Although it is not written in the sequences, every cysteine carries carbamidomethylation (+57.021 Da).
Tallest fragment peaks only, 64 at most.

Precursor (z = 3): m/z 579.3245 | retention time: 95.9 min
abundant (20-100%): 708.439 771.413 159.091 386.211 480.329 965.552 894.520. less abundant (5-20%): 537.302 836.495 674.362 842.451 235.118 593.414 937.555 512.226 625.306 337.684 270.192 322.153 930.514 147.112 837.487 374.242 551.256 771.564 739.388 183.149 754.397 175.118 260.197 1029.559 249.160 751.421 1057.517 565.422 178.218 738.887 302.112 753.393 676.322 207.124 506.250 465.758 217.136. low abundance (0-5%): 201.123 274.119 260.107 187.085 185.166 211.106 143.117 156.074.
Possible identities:
  RLPILDWAPHYNLK (very high)
Mods: none
Calculated mass: 1734.9570 Da
Bond coverage: 11 of 13
From protein: Anion exchange transporter (SLC26A7, Q8TE54)
Assignments: 708.439: b6, 771.413: y6, 159.091: imm(W), 386.211: y6 2+, 480.329: b4, 965.552: b8, 894.520: b7, 537.302: y4, 674.362: y5, 842.451: y7, 235.118: int PH, 593.414: b5, 937.555: a8, 512.226: int PHYN, 625.306: int PHYNL, 337.684: y5 2+, 270.192: b2, 147.112: y1, 374.242: y3, 739.388: b12 2+ isotope, 175.118: b3-H2O 2+, 260.197: y2, 738.887: b12 2+, 302.112: int DW, 207.124: int PH-CO, 506.250: y8-NH3 2+, 274.119: int DW-CO

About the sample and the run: Species of origin: Homo sapiens. Sample conditions: material: retinal pigment epithelium, organelle-enriched fraction; clinical group: early AMD (Minnesota Grading System stage 2). The protease here was trypsin. Note that the instrument was Orbitrap Fusion Lumos.